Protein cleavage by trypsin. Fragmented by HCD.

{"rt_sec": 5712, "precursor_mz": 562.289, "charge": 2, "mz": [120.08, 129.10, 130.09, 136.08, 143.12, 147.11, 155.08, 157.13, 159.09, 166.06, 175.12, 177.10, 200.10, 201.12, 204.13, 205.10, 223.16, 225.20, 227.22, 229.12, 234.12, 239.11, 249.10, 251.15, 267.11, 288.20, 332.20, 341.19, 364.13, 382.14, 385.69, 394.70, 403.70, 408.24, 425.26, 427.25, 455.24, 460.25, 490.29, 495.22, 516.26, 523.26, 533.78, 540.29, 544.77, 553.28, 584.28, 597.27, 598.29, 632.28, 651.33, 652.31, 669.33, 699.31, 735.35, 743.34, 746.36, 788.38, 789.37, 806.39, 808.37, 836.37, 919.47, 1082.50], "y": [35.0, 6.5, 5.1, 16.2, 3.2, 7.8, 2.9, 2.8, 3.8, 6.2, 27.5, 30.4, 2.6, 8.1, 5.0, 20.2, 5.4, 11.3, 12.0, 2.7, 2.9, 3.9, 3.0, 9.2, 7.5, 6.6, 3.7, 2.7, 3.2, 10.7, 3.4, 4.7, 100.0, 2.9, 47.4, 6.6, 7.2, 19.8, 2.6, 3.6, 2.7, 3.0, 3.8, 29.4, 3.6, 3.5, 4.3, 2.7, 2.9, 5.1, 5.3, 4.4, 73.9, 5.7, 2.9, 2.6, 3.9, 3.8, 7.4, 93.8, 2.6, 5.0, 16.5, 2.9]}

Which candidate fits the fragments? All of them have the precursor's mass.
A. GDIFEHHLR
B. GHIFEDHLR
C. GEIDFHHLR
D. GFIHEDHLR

Candidate D. b and y ions with a match: 6 for A, 10 for B, 6 for C and 15 for D.

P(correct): 99%
Marked peaks: 120.08 (F immonium), 175.12 (y1), 177.10 (a2), 205.10 (b2), 223.16 (int(IH-CO)), 239.11 (int(HE-CO)), 249.10 (int(HE-H2O)), 251.15 (int(IH)), 267.11 (int(HE)), 288.20 (y2), 364.13 (int(HED-H2O)), 382.14 (int(HED)), 394.70 (y6-H2O 2+), 403.70 (y6 2+), 408.24 (y3-NH3), 425.26 (y3), 427.25 (a4), 455.24 (b4), 460.25 (y7 2+), 495.22 (int(IHED)), 523.26 (y4-NH3), 533.78 (y8 2+), 540.29 (y4), 553.28 (prec-H2O 2+), 584.28 (b5), 651.33 (y5-H2O), 652.31 (y5-NH3), 669.33 (y5), 699.31 (b6), 788.38 (y6-H2O), 789.37 (y6-NH3), 806.39 (y6), 808.37 (a7), 836.37 (b7), 919.47 (y7)